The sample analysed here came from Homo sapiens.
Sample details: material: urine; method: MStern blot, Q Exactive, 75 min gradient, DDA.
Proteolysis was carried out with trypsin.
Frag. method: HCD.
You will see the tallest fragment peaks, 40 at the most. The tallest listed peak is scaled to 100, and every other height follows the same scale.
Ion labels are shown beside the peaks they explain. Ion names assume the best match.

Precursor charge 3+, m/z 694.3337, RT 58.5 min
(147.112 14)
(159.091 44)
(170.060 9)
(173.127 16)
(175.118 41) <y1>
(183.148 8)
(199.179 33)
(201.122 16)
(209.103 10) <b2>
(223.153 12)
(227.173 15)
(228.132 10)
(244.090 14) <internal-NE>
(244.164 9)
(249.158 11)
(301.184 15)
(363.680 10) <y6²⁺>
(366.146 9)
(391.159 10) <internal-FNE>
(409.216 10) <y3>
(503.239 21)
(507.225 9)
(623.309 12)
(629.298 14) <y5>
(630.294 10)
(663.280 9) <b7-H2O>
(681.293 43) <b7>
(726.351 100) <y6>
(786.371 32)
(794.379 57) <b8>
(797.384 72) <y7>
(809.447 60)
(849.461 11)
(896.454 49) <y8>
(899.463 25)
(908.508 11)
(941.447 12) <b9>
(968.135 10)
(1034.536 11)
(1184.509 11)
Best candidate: AHGQESAIFNEVAPGYFSR as its M+1 isotope
Match confidence: 0.90
Mods: none | Calculated monoisotopic mass: 2078.9810 Da | Intensity explained: 50% | Bonds covered: 10 of 18 | Source protein: Secreted and transmembrane protein 1 (SECTM1, Q8WVN6) | Residues: 70-88 | Measured neutral mass: 2079.979 Da (M+1 peak) | Order taken from the database: A1-H2, G3-A7, N10-E11, G15-Y16, F17-S18